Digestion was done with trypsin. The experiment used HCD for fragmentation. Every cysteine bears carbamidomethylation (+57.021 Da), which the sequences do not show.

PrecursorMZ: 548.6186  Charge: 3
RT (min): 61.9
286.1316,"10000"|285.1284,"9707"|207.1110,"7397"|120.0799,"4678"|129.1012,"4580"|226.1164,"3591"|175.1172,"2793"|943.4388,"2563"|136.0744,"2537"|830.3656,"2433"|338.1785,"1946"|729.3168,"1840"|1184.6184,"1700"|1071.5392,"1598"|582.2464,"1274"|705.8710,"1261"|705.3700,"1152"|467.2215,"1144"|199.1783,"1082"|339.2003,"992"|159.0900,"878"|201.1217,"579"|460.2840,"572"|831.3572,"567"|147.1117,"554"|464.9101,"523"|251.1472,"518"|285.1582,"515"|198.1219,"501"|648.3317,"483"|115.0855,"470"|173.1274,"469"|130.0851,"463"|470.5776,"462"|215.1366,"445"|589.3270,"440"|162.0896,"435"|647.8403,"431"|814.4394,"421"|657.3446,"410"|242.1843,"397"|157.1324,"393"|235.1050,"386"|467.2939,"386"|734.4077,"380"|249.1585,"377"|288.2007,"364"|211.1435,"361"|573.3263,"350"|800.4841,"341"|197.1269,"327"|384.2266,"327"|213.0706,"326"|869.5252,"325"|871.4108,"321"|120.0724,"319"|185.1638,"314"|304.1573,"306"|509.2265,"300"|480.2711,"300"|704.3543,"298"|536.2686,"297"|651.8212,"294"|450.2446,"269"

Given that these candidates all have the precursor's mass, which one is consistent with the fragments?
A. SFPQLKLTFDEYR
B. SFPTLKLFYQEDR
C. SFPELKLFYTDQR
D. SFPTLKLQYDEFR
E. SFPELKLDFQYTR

Answer: A
The number of matched b and y ions is 12 for A, 3 for B, 3 for C, 5 for D and 3 for E.

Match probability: 0.99
Marked peaks: 175.1172 [y1], 338.1785 [y2], 467.2215 [y3], 582.2464 [y4], 729.3168 [y5], 830.3656 [y6], 943.4388 [y7], 1071.5392 [y8], 536.2686 [y8 2+], 1184.6184 [y9], 705.3700 [y11 2+], 470.5776 [y11 3+], 235.1050 [b2], 647.8403 [y10-H2O 2+], 648.3317 [y10-NH3 2+], 207.1110 [a2], 304.1573 [a3], 197.1269 [internal LT-H2O], 198.1219 [internal PQ-CO], 215.1366 [internal LT], 226.1164 [internal PQ], 242.1843 [internal LK], 339.2003 [internal PQL], 467.2939 [internal PQLK], 120.0799 [imm(F)], 136.0744 [imm(Y)], 705.8710 [y11 2+ iso1]